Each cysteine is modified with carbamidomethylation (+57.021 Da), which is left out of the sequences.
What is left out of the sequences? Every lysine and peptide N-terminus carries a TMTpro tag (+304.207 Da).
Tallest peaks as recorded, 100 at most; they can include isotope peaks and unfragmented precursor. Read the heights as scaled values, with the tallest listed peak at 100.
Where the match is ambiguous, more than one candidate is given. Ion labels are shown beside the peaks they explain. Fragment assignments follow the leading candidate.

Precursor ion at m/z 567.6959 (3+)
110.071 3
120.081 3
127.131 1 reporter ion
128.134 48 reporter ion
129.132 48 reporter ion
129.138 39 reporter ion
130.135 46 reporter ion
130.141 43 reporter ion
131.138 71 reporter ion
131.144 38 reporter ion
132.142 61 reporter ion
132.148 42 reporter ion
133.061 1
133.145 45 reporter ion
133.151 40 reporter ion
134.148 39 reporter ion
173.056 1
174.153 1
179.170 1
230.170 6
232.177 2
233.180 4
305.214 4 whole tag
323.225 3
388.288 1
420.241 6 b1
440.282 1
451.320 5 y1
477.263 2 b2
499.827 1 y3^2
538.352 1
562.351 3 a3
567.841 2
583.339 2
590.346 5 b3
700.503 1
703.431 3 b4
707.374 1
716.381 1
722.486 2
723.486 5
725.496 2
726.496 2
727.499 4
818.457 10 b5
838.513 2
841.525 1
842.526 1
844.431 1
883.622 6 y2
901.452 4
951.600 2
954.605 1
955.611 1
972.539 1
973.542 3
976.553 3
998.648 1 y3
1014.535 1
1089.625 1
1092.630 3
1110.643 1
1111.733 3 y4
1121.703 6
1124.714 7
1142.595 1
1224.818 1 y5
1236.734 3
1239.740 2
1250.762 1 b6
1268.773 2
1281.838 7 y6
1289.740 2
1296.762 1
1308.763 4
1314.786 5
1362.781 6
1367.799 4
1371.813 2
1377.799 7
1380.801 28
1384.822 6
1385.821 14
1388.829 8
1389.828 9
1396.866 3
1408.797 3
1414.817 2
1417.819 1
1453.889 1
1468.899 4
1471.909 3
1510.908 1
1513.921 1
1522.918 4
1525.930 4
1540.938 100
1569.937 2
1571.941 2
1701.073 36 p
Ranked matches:
1. DGILDKK: 0.90
Modifications: only the fixed ones
Mass error: +0.3 ppm
Share of listed intensity explained: 67%
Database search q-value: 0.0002
Observed mass: 1700.066 Da
Order taken from the database: none

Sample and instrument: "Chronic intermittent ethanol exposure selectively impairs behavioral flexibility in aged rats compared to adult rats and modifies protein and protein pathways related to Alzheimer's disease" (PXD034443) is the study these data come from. The origin of the sample is Rattus norvegicus. Recorded for this sample: material: hippocampus; time: aged (70 weeks old at start); tmt mix: ethanol gavage and water gavage rats; fraction: 8. Peptides were generated by digestion with trypsin. The data come from Q Exactive HF.